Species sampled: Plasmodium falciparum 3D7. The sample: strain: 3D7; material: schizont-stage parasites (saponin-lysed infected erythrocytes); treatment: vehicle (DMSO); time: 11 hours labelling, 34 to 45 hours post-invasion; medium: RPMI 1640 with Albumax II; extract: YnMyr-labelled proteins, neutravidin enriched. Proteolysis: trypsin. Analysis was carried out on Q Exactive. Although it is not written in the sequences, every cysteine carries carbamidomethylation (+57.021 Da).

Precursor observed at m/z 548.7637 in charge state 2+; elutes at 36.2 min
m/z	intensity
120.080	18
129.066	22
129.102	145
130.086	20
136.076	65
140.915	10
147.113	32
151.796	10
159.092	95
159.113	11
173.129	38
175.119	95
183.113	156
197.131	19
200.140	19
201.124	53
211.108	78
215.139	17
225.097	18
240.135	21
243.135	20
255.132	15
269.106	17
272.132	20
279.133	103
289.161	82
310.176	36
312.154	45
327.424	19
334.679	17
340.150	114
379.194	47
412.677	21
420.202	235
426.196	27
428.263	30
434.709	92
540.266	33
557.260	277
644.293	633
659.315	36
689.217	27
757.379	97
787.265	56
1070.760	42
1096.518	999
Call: [Gln->pyro-Glu]-QVELSHMNR
Estimated confidence: very high, 99%
Elemental formula: C45H73N15O15S
Error: -0.3 ppm
Bond coverage: 7 of 8
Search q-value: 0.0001
Protein match: Eukaryotic translation initiation factor 3 subunit A (PF3D7_1212700, Q8I5S6)
Location: 858-866
Neutral mass: 1095.513 Da
Annotation:
  1096.518 p
  644.293 y_5
  557.260 y_4
  420.202 y_3
  183.113 a_2
  340.150 b_3
  279.133 y_4++
  757.379 y_6
  175.119 y_1
  434.709 y_7-H2O++
  289.161 y_2
  211.108 b_2
  201.124 LS internal
  379.194 y_6++
  312.154 a_3
  173.129 LS-CO internal
  659.315 b_6-H2O
  540.266 b_5
  243.135 EL internal
  272.132 y_2-NH3
  225.097 SH internal
  215.139 EL-CO internal
  269.106 HM internal